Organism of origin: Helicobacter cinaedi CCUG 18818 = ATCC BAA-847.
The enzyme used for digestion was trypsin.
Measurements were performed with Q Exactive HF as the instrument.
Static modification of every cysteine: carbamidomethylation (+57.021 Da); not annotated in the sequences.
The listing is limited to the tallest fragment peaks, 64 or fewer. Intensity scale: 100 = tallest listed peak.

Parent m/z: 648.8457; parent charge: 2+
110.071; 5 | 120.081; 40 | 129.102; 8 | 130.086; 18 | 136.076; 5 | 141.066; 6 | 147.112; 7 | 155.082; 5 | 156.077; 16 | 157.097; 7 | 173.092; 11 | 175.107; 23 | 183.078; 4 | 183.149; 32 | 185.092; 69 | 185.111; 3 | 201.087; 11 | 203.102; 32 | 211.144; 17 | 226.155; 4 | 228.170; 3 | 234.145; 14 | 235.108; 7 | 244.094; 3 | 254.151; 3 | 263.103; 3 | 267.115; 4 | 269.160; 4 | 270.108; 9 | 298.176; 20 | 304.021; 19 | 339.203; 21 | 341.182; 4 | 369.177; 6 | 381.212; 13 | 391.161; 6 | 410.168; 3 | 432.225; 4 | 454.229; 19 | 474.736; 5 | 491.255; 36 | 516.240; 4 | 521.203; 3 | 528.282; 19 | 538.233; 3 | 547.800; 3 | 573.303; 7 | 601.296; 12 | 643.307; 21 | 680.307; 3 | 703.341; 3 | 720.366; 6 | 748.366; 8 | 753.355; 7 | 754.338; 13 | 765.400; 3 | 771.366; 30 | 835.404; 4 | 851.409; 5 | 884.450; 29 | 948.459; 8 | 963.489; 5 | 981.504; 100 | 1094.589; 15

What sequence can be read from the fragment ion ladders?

Precursor: m/z 648.8457; charge: 2+; neutral mass: 1295.677 Da.

Beginning at water plus a proton (19.018), read the y ions from the C-terminus:
y1 147.112: +128.094 = K
y2 234.145: +87.033 = S
y3 381.212: +147.067 = F
y4 528.282: +147.070 = F
y5 643.307: +115.025 = D
y6 771.366: +128.059 = Q
y7 884.450: +113.084 = L/I
y8 981.504: +97.054 = P
y9 1094.589: +113.085 = L/I
The whole peptide (MH+) lies 202.10 above the last y ion, matching a gap that could be A + M, or T + T

Putting the steps together: [202.10 Da]LPLQDFFSK. This is not a full sequence. Read L as L or I.

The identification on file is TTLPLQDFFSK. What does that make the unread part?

TT accounts for the 202.10 gap (calc. 202.095).
Calculated mass 1295.676 Da; observed 1295.677 Da.

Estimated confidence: 99%
Peak assignments: {"120.081": "imm F", "129.102": "y1-H2O", "130.086": "y1-NH3", "147.112": "y1", "175.107": "a2", "183.149": "internal-LP-CO", "185.092": "b2-H2O", "203.102": "b2", "211.144": "internal-LP", "234.145": "y2", "235.108": "internal-FS", "244.094": "internal-QD", "263.103": "internal-DF", "298.176": "b3-H2O", "339.203": "internal-PLQ", "381.212": "y3", "391.161": "internal-QDF", "410.168": "internal-DFF", "454.229": "internal-PLQD", "491.255": "y8²⁺", "528.282": "y4", "538.233": "internal-QDFF", "547.800": "y9²⁺", "601.296": "internal-PLQDF", "643.307": "y5", "748.366": "internal-PLQDFF", "753.355": "y6-H2O", "754.338": "y6-NH3", "771.366": "y6", "884.450": "y7", "963.489": "y8-H2O", "981.504": "y8", "1094.589": "y9"}